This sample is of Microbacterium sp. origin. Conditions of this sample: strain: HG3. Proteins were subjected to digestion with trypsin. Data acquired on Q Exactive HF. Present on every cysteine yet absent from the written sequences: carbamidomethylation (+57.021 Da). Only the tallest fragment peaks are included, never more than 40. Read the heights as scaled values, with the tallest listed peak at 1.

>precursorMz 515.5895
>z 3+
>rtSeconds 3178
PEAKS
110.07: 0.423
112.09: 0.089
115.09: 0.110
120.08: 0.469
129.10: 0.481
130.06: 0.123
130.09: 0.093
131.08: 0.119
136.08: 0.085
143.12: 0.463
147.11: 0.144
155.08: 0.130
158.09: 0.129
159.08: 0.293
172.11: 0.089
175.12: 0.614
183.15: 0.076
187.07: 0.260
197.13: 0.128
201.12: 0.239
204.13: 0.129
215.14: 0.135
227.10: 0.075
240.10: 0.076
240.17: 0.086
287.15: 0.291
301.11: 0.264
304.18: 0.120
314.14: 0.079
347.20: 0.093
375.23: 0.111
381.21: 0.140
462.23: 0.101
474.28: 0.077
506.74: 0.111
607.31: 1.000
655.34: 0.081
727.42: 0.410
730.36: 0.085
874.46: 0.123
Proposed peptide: GENIQEPGIPESFK (90%)
Modified residues: none
Formula: C68H105N17O24
Error: -3.3 ppm
Bonds covered: 5 of 13
Observed mass: 1543.747 Da
Peak assignments:
147.11,y1
381.21,y3
607.31,y5
187.07,b2
301.11,b3
129.10,y1-H2O
130.09,y1-NH3
159.08,a2
314.14,internal-PES
120.08,immonium F